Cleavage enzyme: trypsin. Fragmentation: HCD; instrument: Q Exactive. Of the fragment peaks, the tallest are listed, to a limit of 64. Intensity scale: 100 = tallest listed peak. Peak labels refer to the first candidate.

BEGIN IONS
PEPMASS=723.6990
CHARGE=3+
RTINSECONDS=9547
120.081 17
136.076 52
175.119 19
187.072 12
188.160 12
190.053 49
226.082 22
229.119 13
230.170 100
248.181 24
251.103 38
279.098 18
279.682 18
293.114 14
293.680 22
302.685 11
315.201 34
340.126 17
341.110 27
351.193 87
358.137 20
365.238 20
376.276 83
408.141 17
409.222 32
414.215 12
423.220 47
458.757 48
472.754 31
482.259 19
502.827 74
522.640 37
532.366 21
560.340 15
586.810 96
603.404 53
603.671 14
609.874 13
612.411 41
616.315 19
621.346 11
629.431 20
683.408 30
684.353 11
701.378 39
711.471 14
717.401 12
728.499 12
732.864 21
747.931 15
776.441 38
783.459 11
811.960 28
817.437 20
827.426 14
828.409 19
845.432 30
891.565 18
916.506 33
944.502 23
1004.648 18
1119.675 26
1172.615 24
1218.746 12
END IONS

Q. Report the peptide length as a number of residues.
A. Its length is 16 residues.

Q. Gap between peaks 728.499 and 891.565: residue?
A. Peak-to-peak difference 163.066; matches tyrosine (Y), residue mass 163.063.

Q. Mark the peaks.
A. 376.276: y(1), 629.431: y(3), 728.499: y(4), 891.565: y(5), 1004.648: y(6), 502.827: y(6)^2, 1119.675: y(7), 560.340: y(7)^2, 1218.746: y(8), 609.874: y(8)^2, 683.408: y(9)^2, 747.931: y(10)^2, 776.441: y(11)^2, 811.960: y(12)^2, 190.053: b(1), 711.471: y(4)-NH3, 358.137: internal QND, 120.081: immonium F, 136.076: immonium Y, 230.170: tag ion

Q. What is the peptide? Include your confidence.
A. [+42.0106]-M[+15.9949]QNDAGEFVDLYVPRK[+229.1629] (prob. 99%)

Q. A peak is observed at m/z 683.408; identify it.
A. The ion y(9)^2 gives the peak at m/z 683.408; it corresponds to the last 9 residues (FVDLYVPRK), charge 2+.

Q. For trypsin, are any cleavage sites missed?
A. 1 skipped, after R15.

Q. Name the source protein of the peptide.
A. Small ribosomal subunit protein eS21 (RPS21, P63220), residues 1 to 16.